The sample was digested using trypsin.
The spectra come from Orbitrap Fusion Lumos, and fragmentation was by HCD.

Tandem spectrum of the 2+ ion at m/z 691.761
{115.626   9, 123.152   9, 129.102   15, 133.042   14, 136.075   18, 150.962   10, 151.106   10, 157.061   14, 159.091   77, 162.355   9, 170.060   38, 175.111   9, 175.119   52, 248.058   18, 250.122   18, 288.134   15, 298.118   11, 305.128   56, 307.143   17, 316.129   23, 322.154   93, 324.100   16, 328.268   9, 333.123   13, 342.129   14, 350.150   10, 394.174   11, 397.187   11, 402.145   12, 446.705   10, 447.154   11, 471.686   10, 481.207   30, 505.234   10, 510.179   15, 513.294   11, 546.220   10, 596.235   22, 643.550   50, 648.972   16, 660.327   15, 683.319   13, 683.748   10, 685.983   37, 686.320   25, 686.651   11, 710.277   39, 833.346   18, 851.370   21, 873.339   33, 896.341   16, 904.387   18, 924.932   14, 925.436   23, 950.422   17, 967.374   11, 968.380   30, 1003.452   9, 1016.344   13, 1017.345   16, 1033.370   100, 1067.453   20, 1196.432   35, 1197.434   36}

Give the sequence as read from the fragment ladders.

Neutral mass 1381.507 Da (precursor m/z 691.761, 2+).

Stepping through the y ions from the C-terminus, beginning from water plus a proton (19.018):
y2 307.143: +288.125 = a gap, perhaps C(+57.02) + K
y3 394.174: +87.031 = S
y4 481.207: +87.033 = S
y5 596.235: +115.028 = D
y6 710.277: +114.042 = N
y7 873.339: +163.062 = Y
y8 1033.370: +160.031 = C(+57.02)
y9 1196.432: +163.062 = Y
What is left from the last y ion to MH+: 186.08 = W

Take a proton (1.007) as the start and read the b series from the N-terminus:
b2 350.150: +349.143 = a gap, perhaps W + Y
b3 510.179: +160.029 = C(+57.02)

Together the steps give WYC[Carbamidomethyl]YNDSS[288.125 Da], with each open stretch written as its mass.

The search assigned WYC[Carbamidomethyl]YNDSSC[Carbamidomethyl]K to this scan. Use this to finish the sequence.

- C[Carbamidomethyl]K: calculated 288.126, observed 288.125
Its calculated mass is 1381.507 Da, and the precursor gives 1381.507.

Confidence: 99%
Ions assigned:
129.102 → y1-H2O
133.042 → imm C(cam)
136.075 → imm Y
159.091 → imm W
307.143 → y2
322.154 → a2
350.150 → b2
394.174 → y3
481.207 → y4
510.179 → b3
596.235 → y5
710.277 → y6
873.339 → y7
1016.344 → y8-NH3
1017.345 → y8-NH3+i
1033.370 → y8
1196.432 → y9
1197.434 → y9+i